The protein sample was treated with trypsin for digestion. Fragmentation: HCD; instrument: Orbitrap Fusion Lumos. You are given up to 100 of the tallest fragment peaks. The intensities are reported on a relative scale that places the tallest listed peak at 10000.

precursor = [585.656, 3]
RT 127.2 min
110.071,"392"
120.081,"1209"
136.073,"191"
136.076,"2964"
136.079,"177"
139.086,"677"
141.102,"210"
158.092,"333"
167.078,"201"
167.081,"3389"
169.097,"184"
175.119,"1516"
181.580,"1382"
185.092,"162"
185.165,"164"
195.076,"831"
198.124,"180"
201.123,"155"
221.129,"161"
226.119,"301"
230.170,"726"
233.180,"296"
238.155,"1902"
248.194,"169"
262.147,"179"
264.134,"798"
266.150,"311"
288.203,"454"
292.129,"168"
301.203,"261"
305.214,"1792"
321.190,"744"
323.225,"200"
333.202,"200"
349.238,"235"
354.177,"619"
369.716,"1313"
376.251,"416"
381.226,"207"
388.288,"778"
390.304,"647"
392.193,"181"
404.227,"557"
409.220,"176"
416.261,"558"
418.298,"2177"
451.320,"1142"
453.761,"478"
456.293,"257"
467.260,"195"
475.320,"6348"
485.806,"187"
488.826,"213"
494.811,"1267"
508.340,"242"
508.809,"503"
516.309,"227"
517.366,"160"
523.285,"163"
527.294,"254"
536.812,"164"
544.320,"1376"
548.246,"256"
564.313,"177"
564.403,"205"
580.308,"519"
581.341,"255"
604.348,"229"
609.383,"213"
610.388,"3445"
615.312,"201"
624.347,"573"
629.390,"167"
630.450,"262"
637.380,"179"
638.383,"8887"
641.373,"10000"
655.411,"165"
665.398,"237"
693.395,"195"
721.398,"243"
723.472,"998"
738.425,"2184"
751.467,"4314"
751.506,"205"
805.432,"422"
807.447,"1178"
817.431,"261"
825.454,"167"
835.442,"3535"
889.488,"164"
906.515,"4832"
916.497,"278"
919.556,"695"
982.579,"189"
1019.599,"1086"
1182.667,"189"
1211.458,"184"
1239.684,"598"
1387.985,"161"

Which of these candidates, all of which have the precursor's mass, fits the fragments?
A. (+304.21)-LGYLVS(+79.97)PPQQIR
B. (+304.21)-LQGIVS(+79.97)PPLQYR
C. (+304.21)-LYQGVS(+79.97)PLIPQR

(+304.21)-LGYLVS(+79.97)PPQQIR, choice A. Matches among the b and y ions: 12 for A, 2 for B and 2 for C.

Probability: 99%
Explained peaks: 641.37 is y5, 638.38 is b3, 475.32 is b2, 906.52 is y8-H3PO4, 751.47 is b4, 610.39 is a3, 136.08 is immonium Y, 738.43 is y6, 418.30 is b1, 305.21 is intact tag, 175.12 is y1, 544.32 is y4, 369.72 is y6++, 807.45 is y7-H3PO4, 1019.60 is y9-H3PO4, 723.47 is a4, 321.19 is y5++, 919.56 is b6-H3PO4, 390.30 is a1, 354.18 is PQQ internal, 1239.68 is y11-H3PO4, 624.35 is y5-NH3, 416.26 is y3, 404.23 is y7-H3PO4++, 453.76 is y8-H3PO4++, 288.20 is y2, 158.09 is y1-NH3, 226.12 is PQ internal, 527.29 is y4-NH3, 721.40 is y6-NH3, 467.26 is PQQI internal, 1182.67 is y10-H3PO4, 198.12 is PQ-CO internal, 564.31 is PPQQI internal